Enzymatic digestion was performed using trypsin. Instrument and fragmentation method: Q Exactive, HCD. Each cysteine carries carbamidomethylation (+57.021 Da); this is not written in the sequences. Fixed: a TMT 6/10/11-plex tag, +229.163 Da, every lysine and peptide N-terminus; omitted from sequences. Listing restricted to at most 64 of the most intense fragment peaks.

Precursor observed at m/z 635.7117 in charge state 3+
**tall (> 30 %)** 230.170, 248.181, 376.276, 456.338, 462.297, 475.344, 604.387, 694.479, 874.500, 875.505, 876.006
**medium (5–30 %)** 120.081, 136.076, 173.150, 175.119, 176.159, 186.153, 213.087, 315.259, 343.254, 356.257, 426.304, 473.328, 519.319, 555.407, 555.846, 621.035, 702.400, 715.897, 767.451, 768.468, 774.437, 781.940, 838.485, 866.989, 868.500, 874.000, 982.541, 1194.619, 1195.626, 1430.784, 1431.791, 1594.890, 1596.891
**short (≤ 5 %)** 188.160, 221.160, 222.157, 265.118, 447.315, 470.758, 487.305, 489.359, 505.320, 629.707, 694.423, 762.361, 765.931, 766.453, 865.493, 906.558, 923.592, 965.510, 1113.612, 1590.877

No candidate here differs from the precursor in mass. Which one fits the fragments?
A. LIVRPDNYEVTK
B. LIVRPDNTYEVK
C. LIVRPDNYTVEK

Select B (LIVRPDNTYEVK). The b and y ion matches total 12 for A, 17 for B and 14 for C.

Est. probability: 99%
Peak labels: whole tag = 230.170, b6 2+ = 462.297, y1 = 376.276, y2 = 475.344, y3 = 604.387, b2 = 456.338, b4-NH3 = 694.479, b10 2+ = 715.897, y4 = 767.451, b1 = 343.254, y6 = 982.541, b3 = 555.407, y11 2+ = 781.940, immonium Y = 136.076, a1 = 315.259, int PD = 213.087, b4 2+ = 356.257, y8 iso1 = 1195.626, y8 = 1194.619, y10-H2O = 1431.791, y5 = 868.500, b7 2+ = 519.319, b10 = 1430.784, b6 = 923.592, y6-NH3 = 965.510, b6-NH3 = 906.558, int TY = 265.118, precursor-H2O 3+ = 629.707